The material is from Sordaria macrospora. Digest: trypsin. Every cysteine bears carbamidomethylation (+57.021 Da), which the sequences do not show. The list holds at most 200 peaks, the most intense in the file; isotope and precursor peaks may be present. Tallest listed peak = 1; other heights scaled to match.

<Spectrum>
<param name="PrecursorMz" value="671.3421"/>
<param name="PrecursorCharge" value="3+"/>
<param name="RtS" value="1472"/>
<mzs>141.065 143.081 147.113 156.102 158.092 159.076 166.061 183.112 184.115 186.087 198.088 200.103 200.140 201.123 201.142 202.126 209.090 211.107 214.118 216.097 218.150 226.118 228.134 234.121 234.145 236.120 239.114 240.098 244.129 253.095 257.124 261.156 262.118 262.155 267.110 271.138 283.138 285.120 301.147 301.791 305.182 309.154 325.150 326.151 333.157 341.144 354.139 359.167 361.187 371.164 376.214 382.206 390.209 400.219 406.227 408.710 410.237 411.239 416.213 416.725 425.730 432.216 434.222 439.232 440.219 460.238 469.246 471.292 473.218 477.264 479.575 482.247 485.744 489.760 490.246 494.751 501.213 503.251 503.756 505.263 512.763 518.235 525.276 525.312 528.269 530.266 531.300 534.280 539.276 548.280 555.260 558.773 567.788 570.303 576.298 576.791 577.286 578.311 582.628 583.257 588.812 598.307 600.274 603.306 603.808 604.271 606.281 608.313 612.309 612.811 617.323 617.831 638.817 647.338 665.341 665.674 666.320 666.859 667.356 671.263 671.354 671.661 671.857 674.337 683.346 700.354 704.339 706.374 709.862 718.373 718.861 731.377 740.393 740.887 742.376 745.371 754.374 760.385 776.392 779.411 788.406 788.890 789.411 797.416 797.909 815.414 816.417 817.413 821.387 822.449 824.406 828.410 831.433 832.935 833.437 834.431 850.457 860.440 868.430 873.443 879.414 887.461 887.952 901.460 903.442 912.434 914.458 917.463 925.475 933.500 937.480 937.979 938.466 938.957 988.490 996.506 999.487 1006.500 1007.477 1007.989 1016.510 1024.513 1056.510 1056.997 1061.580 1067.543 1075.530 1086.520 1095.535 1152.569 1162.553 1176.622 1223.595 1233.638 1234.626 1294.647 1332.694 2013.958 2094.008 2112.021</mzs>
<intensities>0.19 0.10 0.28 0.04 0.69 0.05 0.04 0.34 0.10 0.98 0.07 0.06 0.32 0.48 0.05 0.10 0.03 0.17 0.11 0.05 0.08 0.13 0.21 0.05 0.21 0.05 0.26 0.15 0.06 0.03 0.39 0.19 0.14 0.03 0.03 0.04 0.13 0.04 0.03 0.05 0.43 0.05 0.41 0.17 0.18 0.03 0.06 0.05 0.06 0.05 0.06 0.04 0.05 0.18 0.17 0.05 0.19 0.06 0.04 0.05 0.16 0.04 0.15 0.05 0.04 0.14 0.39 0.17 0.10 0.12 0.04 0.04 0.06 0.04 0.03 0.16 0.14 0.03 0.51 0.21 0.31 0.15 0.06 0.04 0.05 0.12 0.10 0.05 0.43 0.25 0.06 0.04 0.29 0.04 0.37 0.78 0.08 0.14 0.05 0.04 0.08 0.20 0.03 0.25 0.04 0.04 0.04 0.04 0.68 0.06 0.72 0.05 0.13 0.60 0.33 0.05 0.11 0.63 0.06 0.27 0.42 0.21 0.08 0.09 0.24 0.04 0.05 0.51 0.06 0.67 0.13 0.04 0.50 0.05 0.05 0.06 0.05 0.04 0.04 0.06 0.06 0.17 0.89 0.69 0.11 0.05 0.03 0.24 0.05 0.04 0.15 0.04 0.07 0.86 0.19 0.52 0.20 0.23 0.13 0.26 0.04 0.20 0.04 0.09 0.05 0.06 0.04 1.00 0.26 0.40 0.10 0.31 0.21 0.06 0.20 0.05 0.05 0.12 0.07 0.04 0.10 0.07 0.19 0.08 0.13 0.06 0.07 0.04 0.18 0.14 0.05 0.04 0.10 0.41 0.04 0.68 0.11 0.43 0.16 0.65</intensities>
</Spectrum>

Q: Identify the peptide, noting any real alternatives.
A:
#1 HTSRPSLASSAGAAAAAAESAK (confidence 0.99)

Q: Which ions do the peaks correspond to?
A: 917.463 [y11+] | 789.411 [y9+] | 576.791 [b12++] | 612.309 [b13++] | 1294.647 [b14+] | 718.373 [y8+] | 647.338 [y7+] | 503.756 [b10-H2O++] | 201.123 [y2-NH3+] | 539.276 [b11-H2O++] | 305.182 [y3+] | 325.150 [b6-NH3++] | 469.246 [b9++] | 576.298 [y6+] | 665.341 [precursor-H2O+++] | 200.140 [y2-H2O+] | 937.979 [y21++] | 512.763 [b10++] | 567.788 [b12-H2O++] | 147.113 [y1+] | 239.114 [b2+] | 603.306 [b13-H2O++] | 548.280 [b11++] | 683.346 [b15++] | 860.440 [y10+] | 505.263 [y5+] | 887.461 [y20++] | 850.457 [b8+] | 988.490 [y12+] | 141.065 [int AS-H2O] | 1095.535 [b11+] | 494.751 [y12++] | 425.730 [b8++] | 434.222 [y4+] | 1152.569 [b12+] | 460.238 [b9-H2O++] | 718.861 [b16++] | 638.817 [b14-H2O++] | 1006.500 [b10-H2O+] | 666.320 [b6+] | 214.118 [int AAA] | 143.081 [int AA] | 1223.595 [b13+] | 937.480 [b9+] | 202.126 [y2-NH3+ isotope] | 674.337 [b15-H2O++] | 218.150 [y2+] | 1075.530 [y13+] | 1007.477 [b10-NH3+] | 1024.513 [b10+] | 198.088 [int SAG-H2O] | 709.862 [b16-H2O++] | 779.411 [b7+] | 200.103 [int AGA] | 244.129 [y5-H2O++] | 745.371 [b17-H2O++] | 612.811 [b13++ isotope] | 485.744 [y12-H2O++] | 416.725 [b8-H2O++] | 665.674 [precursor-H2O+++ isotope] | 216.097 [int SAG] | 390.209 [b7++] | 754.374 [b17++] | 159.076 [int AS] | 1162.553 [y14+] | 201.142 [y2-H2O+ isotope] | 271.138 [int AGAA] | 416.213 [y4-H2O+] | 700.354 [y8-H2O+] | 603.808 [b13-H2O++ isotope] | 482.247 [b4+]

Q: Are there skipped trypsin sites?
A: The peptide contains none.